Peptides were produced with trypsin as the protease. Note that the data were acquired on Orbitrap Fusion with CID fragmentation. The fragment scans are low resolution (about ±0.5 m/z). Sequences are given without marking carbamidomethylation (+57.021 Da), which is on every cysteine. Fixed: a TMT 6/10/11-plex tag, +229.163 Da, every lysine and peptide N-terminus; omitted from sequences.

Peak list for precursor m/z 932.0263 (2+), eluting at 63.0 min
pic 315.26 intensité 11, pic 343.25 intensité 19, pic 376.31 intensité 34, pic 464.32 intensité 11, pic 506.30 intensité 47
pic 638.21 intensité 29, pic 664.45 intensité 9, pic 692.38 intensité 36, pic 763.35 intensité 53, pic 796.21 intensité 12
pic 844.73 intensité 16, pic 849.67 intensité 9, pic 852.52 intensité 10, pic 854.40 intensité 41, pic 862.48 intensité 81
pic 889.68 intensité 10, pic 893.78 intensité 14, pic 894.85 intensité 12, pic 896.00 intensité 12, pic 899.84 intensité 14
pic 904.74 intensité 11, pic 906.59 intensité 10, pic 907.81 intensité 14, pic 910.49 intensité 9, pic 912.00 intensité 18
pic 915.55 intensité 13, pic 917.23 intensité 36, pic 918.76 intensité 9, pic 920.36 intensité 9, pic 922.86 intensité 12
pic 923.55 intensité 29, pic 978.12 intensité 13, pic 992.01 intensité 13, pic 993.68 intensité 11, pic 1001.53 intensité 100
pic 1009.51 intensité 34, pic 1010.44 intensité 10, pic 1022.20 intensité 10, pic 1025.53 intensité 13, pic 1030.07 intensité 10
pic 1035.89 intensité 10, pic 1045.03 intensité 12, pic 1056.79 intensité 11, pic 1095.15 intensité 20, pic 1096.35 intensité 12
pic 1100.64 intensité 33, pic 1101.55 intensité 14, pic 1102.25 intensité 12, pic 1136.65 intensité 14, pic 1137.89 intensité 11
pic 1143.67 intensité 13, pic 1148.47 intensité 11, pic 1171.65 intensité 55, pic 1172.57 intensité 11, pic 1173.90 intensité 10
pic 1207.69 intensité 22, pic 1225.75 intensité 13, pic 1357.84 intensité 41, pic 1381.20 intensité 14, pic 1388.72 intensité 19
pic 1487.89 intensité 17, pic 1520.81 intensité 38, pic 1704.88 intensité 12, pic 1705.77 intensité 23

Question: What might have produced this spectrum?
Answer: LYWAVFSEYVK
Confidence: secure
Competing matches: none close

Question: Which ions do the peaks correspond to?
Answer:
315.26	a1
343.25	b1
376.31	y1
506.30	b2
664.45	a3
692.38	b3
763.35	b4
854.40	y5
862.48	b5
922.86	prec-H2O++
1001.53	y6
1009.51	b6
1010.44	b6 isotope
1100.64	y7
1101.55	y7 isotope
1171.65	y8
1172.57	y8 isotope
1207.69	b8-H2O
1225.75	b8
1357.84	y9
1388.72	b9
1487.89	b10
1520.81	y10

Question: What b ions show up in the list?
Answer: b1, b2, b3, b4, b5, b6, b8, b9 and b10.